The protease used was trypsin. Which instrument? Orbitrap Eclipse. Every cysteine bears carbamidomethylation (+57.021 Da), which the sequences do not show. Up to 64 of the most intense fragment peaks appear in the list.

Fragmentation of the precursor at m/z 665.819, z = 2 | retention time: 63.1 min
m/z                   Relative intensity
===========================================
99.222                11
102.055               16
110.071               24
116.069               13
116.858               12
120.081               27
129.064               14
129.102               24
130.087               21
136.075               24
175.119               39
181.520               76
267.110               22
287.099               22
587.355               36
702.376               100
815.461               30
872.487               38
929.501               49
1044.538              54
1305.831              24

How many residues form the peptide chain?
14 residues.

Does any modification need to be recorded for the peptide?
Modifications to report: none.

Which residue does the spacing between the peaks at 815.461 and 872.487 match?
Peak-to-peak difference 57.026; matches glycine (G), residue mass 57.021.

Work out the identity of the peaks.
175.12: y1 | 587.36: y5 | 702.38: y6 | 815.46: y7 | 872.49: y8 | 929.50: y9 | 1044.54: y10 | 287.10: b4

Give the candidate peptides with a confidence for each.
#1 GGGDDGGIDLDLAR (0.99)